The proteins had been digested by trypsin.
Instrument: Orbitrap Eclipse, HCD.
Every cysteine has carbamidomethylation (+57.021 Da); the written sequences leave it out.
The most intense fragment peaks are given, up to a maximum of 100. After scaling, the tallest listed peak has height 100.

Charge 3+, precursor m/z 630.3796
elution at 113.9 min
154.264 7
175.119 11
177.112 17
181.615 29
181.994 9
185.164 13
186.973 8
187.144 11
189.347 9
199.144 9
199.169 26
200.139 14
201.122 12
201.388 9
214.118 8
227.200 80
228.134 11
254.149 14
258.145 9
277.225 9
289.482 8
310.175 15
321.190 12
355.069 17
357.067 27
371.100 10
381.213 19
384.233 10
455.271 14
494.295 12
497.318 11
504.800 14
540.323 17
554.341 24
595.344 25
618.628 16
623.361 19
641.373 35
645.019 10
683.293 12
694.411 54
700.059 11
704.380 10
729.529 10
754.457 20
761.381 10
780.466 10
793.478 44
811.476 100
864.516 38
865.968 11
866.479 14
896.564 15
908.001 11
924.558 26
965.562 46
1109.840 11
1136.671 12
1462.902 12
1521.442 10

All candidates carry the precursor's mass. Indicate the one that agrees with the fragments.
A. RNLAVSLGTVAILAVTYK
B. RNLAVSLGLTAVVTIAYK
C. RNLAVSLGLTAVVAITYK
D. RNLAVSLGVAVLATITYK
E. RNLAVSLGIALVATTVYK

Chosen: B (RNLAVSLGLTAVVTIAYK).

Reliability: 0.99
Assigned peaks:
310.18  y(2)
381.21  y(3)
494.30  y(4)
595.34  y(5)
694.41  y(6)
793.48  y(7)
864.52  y(8)
965.56  y(9)
384.23  b(3)
455.27  b(4)
554.34  b(5)
641.37  b(6)
321.19  b(6)++
754.46  b(7)
811.48  b(8)
924.56  b(9)
623.36  b(6)-H2O
504.80  b(10)-NH3++
896.56  a(9)
199.14  VV internal
200.14  NL-CO internal
201.12  SL internal
228.13  NL internal
258.15  AVS internal